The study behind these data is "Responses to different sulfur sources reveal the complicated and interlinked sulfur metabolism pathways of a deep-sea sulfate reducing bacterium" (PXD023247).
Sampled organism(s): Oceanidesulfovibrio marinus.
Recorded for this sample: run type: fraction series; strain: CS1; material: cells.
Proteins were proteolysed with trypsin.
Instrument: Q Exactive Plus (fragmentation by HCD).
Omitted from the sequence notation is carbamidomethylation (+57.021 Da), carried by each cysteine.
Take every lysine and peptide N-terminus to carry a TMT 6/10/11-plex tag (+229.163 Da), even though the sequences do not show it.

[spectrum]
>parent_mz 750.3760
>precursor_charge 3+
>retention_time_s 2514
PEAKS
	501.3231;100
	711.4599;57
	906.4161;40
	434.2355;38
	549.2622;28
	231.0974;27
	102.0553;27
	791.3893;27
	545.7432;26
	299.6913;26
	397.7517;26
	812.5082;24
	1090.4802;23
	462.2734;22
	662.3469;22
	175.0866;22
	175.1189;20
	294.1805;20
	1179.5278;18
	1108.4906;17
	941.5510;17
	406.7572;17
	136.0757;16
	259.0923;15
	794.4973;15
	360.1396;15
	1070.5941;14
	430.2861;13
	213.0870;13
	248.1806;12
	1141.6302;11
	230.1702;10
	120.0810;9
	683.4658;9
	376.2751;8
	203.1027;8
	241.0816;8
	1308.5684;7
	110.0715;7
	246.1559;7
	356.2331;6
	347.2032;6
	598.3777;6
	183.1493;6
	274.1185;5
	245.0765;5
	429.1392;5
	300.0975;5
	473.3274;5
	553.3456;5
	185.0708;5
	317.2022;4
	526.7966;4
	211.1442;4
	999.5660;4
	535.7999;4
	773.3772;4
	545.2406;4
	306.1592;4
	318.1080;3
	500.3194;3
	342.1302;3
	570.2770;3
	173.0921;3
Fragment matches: 175.1189 (y1), 246.1559 (y2), 347.2032 (y3), 434.2355 (y4), 549.2622 (y5), 662.3469 (y6), 791.3893 (y7), 906.4161 (y8), 1108.4906 (y9), 1179.5278 (y10), 1308.5684 (y11), 317.2022 (b1), 430.2861 (b2), 501.3231 (b3), 598.3777 (b4), 711.4599 (b5), 812.5082 (b6), 941.5510 (b7), 1070.5941 (b8), 1141.6302 (b9), 773.3772 (y7-H2O), 1090.4802 (y9-H2O), 545.7432 (y9-H2O++), 794.4973 (b6-H2O), 473.3274 (a3), 683.4658 (a5), 173.0921 (int TA), 183.1493 (int PI-CO), 203.1027 (int TE-CO), 211.1442 (int PI), 213.0870 (int TE-H2O), 231.0974 (int TE), 241.0816 (int EE-H2O), 245.0765 (int DE), 259.0923 (int EE), 274.1185 (int AW[+15.9949]), 318.1080 (int W[+15.9949]D), 342.1302 (int TEE-H2O), 360.1396 (int TEE), 570.2770 (int PITEE), 102.0553 (imm E), 230.1702 (intact tag)
Call: SLAPITEEAW[+15.9949]DEIDSTAR
Confidence in the match: 0.90
Calculated mass: 2248.1062 Da
Precursor error: -0.0 ppm
Protein match: Bacteriocin (DQK91_03030, A0A6P1ZMJ8)
Organism: Oceanidesulfovibrio marinus
Stretches of unproven order: none